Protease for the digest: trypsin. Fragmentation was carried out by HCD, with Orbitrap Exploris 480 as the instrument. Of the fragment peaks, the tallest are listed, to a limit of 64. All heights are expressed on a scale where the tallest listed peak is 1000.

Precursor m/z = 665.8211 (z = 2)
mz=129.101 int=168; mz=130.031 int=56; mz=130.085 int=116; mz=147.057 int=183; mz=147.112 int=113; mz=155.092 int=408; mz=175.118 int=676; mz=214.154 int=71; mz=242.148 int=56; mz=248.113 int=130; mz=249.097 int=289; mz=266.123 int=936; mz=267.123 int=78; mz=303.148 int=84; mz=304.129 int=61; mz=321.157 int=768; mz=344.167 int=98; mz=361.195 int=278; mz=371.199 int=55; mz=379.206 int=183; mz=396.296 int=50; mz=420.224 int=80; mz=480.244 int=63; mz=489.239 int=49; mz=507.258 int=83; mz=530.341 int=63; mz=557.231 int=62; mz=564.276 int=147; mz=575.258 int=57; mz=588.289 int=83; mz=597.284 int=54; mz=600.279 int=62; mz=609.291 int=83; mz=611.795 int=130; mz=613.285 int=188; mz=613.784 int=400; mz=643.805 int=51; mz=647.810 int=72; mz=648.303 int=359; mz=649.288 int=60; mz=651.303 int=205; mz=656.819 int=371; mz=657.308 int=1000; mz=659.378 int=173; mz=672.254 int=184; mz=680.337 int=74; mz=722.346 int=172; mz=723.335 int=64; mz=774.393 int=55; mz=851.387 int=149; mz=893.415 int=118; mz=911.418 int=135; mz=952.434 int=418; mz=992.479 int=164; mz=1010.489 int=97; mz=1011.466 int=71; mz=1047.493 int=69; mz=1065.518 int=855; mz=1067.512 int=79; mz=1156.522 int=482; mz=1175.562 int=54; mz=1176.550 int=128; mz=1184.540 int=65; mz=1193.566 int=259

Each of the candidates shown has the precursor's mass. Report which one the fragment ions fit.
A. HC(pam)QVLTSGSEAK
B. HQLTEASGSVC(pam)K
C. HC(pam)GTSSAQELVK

Answer: B
Matched b and y fragment ions: 4 for A, 19 for B and 4 for C.

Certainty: 0.90
Matched peaks:
129.101: y1-H2O
130.085: y1-NH3
147.112: y1
214.154: internal QL-CO
242.148: internal QL
248.113: b2-H2O
249.097: b2-NH3
266.123: b2
303.148: y2-H2O
304.129: y2-NH3
321.157: y2
361.195: b3-H2O
379.206: b3
420.224: y3
489.239: y4-H2O
507.258: y4
564.276: y5
588.289: y11-H2O(2+)
597.284: y11(2+)
609.291: b5
651.303: y6
656.819: precursor-H2O(2+)
657.308: precursor-NH3(2+)
680.337: b6
722.346: y7
851.387: y8
893.415: b9-H2O
911.418: b9
952.434: y9
992.479: b10-H2O
1010.489: b10
1065.518: y10
1175.562: y11-H2O
1176.550: y11-NH3
1184.540: b11
1193.566: y11